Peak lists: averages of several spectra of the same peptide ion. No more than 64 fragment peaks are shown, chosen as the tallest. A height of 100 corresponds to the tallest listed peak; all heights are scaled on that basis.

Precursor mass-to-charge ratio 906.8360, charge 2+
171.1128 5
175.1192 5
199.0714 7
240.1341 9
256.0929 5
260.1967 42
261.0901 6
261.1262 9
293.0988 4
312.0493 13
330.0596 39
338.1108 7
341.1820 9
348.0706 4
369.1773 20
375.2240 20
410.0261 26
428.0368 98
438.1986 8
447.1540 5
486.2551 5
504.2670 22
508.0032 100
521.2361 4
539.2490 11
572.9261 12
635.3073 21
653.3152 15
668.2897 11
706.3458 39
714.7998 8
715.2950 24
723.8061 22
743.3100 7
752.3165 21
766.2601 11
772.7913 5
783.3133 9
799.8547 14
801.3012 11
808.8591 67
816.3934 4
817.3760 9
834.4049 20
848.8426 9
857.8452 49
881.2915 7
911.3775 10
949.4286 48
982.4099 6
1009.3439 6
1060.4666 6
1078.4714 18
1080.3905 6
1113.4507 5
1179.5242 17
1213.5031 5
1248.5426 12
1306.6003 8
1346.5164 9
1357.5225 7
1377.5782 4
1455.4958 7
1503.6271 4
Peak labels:
- y2+ +IK, 260.1967
- y3+ +D, 375.2240
- y4+ +E, 504.2670
- y5+ +M, 635.3073
- y6+ +A, 706.3458
- y7+ +Q, 834.4049
- y8+ +D, 949.4286
- y9+ +E, 1078.4714
- y10+ +T, 1179.5242
- y11+ +S[+79.9663], 1346.5164
- b2+ +IG, 171.1128
- b3+ +S[+79.9663], 338.1108
- y4-H2O+, 486.2551
- y7-H2O+, 816.3934
- y7-NH3+, 817.3760
- y9-H2O+, 1060.4666
- y11-H3PO4+, 1248.5426
- y12-H3PO4+, 1377.5782
- y13-H3PO4++, 772.7913
- y14-H3PO4++, 801.3012
- b3-H3PO4+, 240.1341
- b4-H3PO4+, 369.1773
- b7-H3PO4+, 766.2601
- b8-H3PO4+, 881.2915
- b9-H3PO4+, 1009.3439
- b10-H3PO4+, 1080.3905
- b13-H3PO4+, 1455.4958
- parent-H3PO4++, 857.8452
- internal ME, 261.0901
- internal AMED, 447.1540
Possible sequences:
- IGS[+79.9663]ES[+79.9663]TEDQAMEDIK - 0.98
PTMs: phosphorylation on S3 and phosphorylation on S5
Formula: C66H111N17O36P2S
Calculated monoisotopic mass: 1811.6574 Da
Intensity explained: 43%
Bond coverage: 12 of 14

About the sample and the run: Source species: Escherichia coli. MS/MS fragmentation: HCD.